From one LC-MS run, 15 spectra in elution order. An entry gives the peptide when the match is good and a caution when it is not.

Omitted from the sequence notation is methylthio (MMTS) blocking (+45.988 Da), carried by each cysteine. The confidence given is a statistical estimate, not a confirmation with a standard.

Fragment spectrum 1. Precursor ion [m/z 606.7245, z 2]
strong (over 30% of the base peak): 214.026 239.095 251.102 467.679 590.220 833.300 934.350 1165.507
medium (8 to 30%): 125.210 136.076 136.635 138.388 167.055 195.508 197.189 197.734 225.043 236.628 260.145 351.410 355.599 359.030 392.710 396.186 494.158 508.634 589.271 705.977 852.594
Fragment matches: 136.08 -> immonium Y | 251.10 -> a2 | 467.68 -> y8++ | 590.22 -> y4 | 833.30 -> y7 | 934.35 -> y8
First choice: DYTGGEHCER
Confidence: good
Measured neutral mass: 1211.434 Da

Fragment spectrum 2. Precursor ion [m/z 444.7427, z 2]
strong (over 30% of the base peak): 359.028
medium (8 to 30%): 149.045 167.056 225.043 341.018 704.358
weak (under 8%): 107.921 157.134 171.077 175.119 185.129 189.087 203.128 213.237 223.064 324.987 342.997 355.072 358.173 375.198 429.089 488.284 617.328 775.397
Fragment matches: 157.13 -> a2 | 175.12 -> y1 | 185.13 -> b2 | 358.17 -> y3-NH3 | 375.20 -> y3 | 488.28 -> y4 | 617.33 -> y5 | 704.36 -> y6 | 775.40 -> y7
First choice: LASEIAER
Confidence: firm
Measured neutral mass: 887.471 Da

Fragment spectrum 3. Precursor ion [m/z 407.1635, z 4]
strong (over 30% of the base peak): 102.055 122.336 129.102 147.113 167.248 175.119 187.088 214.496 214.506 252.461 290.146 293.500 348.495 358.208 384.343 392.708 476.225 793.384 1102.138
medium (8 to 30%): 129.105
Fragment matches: nothing assigned
First choice: no confident match
Measured neutral mass: 1624.625 Da

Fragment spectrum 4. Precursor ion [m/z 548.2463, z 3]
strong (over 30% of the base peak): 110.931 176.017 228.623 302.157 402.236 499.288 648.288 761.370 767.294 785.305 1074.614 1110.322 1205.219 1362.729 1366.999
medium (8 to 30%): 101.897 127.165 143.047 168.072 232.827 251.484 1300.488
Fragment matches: 402.24 -> y4 | 499.29 -> y5 | 648.29 -> y6 | 761.37 -> y7 | 767.29 -> b7-H2O | 785.31 -> b7
First choice: HSQTTDDPLCPPGTK
Confidence: good
Measured neutral mass: 1641.717 Da

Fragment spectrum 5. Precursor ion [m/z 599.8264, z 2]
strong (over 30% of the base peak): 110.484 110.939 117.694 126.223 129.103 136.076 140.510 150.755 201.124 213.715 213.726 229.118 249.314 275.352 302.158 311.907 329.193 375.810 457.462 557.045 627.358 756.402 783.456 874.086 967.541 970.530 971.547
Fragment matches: 201.12 -> a2 | 229.12 -> b2 | 329.19 -> y3 | 627.36 -> y6 | 756.40 -> y7 | 970.53 -> y9
First choice: EVTIEGLQPGR
Confidence: good
Measured neutral mass: 1197.638 Da

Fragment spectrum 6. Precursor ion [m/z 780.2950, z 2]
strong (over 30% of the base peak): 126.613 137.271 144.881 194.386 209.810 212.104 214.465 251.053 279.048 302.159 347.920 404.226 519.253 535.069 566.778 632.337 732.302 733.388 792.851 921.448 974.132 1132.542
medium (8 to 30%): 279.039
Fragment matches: 212.10 -> int(PN) | 251.05 -> a2 | 279.05 -> b2 | 404.23 -> y4 | 519.25 -> y5 | 566.78 -> y11++ | 632.34 -> y6 | 733.39 -> y7 | 921.45 -> y9 | 1132.54 -> y11
First choice: CECPNGMTLDATGR
Confidence: firm
Measured neutral mass: 1558.575 Da

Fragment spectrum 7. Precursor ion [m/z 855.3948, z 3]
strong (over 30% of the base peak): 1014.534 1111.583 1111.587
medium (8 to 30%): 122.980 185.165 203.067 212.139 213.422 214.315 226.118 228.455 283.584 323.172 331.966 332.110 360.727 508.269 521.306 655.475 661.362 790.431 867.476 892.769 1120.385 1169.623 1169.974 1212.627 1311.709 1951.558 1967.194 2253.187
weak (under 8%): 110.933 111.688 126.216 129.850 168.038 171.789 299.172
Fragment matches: 203.07 -> b2 | 323.17 -> int(PPQ) | 332.11 -> b3 | 521.31 -> int(PPQVV) | 661.36 -> y6 | 1014.53 -> y9 | 1111.59 -> y10 | 1212.63 -> y11 | 1311.71 -> y12
First choice: SDEFGCM[+15.9949]PPQVVTPPQQSIQASR
Confidence: good
Measured neutral mass: 2563.163 Da

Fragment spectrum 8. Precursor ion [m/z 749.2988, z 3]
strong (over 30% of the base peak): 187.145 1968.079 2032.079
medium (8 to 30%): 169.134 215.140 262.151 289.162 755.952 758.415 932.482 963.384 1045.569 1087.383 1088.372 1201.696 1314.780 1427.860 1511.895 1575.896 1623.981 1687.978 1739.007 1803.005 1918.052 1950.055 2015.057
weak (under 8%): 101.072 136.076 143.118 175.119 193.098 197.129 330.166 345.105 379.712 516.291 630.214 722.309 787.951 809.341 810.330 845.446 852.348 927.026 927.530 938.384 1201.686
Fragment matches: 101.07 -> immonium Q | 136.08 -> immonium Y | 175.12 -> y1 | 193.10 -> a2 | 289.16 -> y3 | 516.29 -> y5 | 722.31 -> y7 | 809.34 -> y8 | 938.38 -> y9 | 963.38 -> b9 | 1087.38 -> y10
First choice: GYIGTHCGQPVCESGCLNGGR
Confidence: good
Measured neutral mass: 2244.875 Da

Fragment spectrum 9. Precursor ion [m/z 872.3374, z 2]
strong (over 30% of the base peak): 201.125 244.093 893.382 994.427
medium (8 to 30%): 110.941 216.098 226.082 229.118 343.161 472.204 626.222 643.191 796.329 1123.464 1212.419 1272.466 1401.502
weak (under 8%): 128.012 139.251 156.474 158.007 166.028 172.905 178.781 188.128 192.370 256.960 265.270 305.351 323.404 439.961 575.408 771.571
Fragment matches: 201.13 -> a2 | 216.10 -> int(NE-CO) | 226.08 -> int(NE-H2O) | 229.12 -> b2 | 244.09 -> int(NE) | 343.16 -> b3 | 472.20 -> b4 | 626.22 -> y5 | 796.33 -> y7 | 893.38 -> y8 | 994.43 -> y9 | 1123.46 -> y10 | 1272.47 -> y11 | 1401.50 -> y12
First choice: DINECETPGICMNGR
Confidence: firm
Measured neutral mass: 1742.660 Da

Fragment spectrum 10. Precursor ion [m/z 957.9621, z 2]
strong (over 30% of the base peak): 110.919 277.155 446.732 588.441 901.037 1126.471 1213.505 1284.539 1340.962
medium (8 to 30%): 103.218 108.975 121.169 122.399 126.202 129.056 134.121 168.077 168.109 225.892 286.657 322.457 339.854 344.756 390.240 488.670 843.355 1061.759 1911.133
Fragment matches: 277.16 -> b2 | 390.24 -> b3 | 843.36 -> y7 | 1126.47 -> y10 | 1213.51 -> y11 | 1284.54 -> y12
First choice: LYILQASPADAGEYVCR
Confidence: good
Measured neutral mass: 1913.910 Da

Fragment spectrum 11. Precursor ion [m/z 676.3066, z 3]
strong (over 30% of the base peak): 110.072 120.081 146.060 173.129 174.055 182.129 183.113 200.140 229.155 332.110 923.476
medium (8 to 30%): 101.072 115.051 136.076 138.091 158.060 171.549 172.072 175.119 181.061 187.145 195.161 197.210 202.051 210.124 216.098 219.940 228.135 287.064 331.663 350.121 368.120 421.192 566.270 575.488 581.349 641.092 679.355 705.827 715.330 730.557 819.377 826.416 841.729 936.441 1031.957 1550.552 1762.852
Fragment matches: 110.07 -> immonium H | 115.05 -> b2 | 120.08 -> immonium F | 136.08 -> immonium Y | 175.12 -> y1 | 566.27 -> y4 | 679.36 -> y5 | 826.42 -> y6 | 923.48 -> y7
First choice: GGNSNGALCHFPFLYNNR
Confidence: good
Measured neutral mass: 2025.898 Da

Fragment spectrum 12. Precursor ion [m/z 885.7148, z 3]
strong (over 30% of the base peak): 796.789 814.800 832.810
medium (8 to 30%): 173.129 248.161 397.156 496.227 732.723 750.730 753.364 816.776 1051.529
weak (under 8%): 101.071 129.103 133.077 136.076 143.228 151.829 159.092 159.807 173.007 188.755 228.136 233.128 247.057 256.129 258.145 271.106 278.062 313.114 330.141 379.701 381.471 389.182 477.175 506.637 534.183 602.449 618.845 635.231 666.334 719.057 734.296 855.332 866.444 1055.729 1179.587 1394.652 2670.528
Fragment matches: 101.07 -> immonium Q | 129.10 -> y1-H2O | 228.14 -> a3 | 248.16 -> y2 | 256.13 -> b3 | 258.15 -> int(LSG) | 330.14 -> int(SNQ) | 397.16 -> y3 | 477.18 -> int(SNQM[+15.9949]) | 496.23 -> y4 | 534.18 -> b5-H2O | 635.23 -> b6-H2O | 666.33 -> y6 | 734.30 -> b7-H2O | 753.36 -> y7 | 866.44 -> y8 | 1051.53 -> y10 | 1179.59 -> y11
First choice: TGPCFTVVSNQM[+15.9949]CQGQLSGIVCTK
Confidence: good
Measured neutral mass: 2654.123 Da

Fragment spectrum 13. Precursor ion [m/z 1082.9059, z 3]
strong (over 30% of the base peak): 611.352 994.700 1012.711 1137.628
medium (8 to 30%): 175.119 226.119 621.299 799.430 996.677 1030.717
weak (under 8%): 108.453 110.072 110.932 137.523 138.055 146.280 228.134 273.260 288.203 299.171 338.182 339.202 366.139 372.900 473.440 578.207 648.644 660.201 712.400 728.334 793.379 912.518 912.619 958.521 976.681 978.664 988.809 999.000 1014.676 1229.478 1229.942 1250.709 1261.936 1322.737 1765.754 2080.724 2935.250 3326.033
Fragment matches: 110.07 -> immonium H | 175.12 -> y1 | 226.12 -> int(PQ) | 228.13 -> int(VQ) | 288.20 -> y2 | 299.17 -> int(VQA) | 339.20 -> int(LPQ) | 578.21 -> b6 | 611.35 -> y5 | 712.40 -> y6 | 793.38 -> b16++ | 799.43 -> y7 | 912.52 -> y8 | 999.00 -> b20++ | 1137.63 -> y10 | 1250.71 -> y11
First choice: CAATNAAGTTQSHVLLLVQALPQISTPPEIR
Confidence: good
Measured neutral mass: 3245.696 Da

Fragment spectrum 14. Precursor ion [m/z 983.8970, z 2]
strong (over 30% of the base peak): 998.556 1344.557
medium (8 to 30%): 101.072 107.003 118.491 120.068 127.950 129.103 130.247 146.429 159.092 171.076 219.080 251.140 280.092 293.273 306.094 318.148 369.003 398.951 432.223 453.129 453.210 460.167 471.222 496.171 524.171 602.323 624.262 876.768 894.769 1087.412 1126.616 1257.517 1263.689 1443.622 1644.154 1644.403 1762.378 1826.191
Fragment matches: 101.07 -> immonium Q | 306.09 -> b3 | 318.15 -> int(VM[+15.9949]A) | 453.13 -> b4 | 460.17 -> b5-CH4SO | 496.17 -> a5 | 524.17 -> b5 | 624.26 -> y6 | 1087.41 -> y10 | 1257.52 -> y12 | 1344.56 -> y13 | 1443.62 -> y14
First choice: CGVM[+15.9949]AVSGLCQSVAASCAR
Confidence: good
Measured neutral mass: 1965.779 Da

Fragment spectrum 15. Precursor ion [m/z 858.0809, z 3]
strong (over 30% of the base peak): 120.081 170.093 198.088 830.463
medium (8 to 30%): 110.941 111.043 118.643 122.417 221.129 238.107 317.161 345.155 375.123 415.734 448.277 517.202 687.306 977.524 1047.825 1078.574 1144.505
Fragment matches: nothing assigned
First choice: unidentified
Measured neutral mass: 2571.221 Da

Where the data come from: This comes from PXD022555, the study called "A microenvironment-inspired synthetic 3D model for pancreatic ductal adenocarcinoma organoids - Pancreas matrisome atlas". Species of origin: Mus musculus. Atlas of the normal mouse pancreas matrisome, built to inform a synthetic 3D matrix for pancreatic ductal adenocarcinoma organoids. Extracellular matrix proteins from normal pancreata of 10 C57BL/6 mice were profiled by label-free LC-MS/MS. Sample details: strain: C57BL/6; material: pancreas; health: normal; extract: extracellular matrix proteins. Enzyme used for proteolysis: trypsin. MS instrument: Q Exactive HF-X.